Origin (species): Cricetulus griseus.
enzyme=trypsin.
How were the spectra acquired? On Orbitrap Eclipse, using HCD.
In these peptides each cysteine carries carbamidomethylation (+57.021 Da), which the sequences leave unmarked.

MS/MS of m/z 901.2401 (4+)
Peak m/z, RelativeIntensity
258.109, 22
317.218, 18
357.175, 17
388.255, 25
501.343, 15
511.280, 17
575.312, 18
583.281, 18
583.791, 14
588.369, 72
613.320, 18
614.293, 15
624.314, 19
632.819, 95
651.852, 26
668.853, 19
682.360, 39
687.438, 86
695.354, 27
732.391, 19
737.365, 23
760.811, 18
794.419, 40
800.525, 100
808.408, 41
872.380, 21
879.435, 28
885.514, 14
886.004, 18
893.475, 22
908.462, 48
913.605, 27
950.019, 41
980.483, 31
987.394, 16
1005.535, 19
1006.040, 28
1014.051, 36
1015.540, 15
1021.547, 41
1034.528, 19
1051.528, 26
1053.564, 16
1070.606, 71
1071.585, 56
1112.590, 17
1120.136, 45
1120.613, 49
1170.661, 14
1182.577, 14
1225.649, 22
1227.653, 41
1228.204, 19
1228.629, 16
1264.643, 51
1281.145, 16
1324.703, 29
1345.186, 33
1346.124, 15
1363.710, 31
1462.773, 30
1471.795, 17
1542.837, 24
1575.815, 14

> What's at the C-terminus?
Lysine, i.e. K.

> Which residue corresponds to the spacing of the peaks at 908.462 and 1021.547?
A residue mass of 113.084, that of leucine or isoleucine (L/I), matches the observed gap of 113.085.

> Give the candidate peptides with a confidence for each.
1. VMDVHLVNIQDVVLQENLEKEDQILVSLAGLK, high

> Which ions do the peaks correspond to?
258.109 internal QE | 317.218 y3 | 357.175 internal IQD | 388.255 y4 | 501.343 y5 | 511.280 b9++ | 575.312 b10++ | 588.369 y6 | 624.314 b11-NH3++ | 632.819 b11++ | 682.360 b12++ | 687.438 y7 | 695.354 b6 | 794.419 b7 | 800.525 y8 | 885.514 y16++ | 908.462 b8 | 913.605 y9 | 950.019 y17++ | 1005.535 b26+++ | 1014.051 y18++ | 1021.547 b9 | 1034.528 b27+++ | 1070.606 y19++ | 1120.136 y20++ | 1264.643 b11 | 1281.145 b22++ | 1345.186 b23++ | 1363.710 b12 | 1462.773 b13

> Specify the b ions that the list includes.
b6, b7, b8, b9, b10, b11, b12, b13, b22, b23, b26 and b27.

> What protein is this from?
TBC1 domain family member 5 (Tbc1d5, A0A9J7JAR7), residues 645 to 676; it is shared, with other genes numbering 2.

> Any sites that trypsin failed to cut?
After K20; 1 in total.

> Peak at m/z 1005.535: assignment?
For m/z 1005.535, the assignment is b26+++: the first 26 residues (VMDVHLVNIQDVVLQENLEKEDQILV), charge 3+.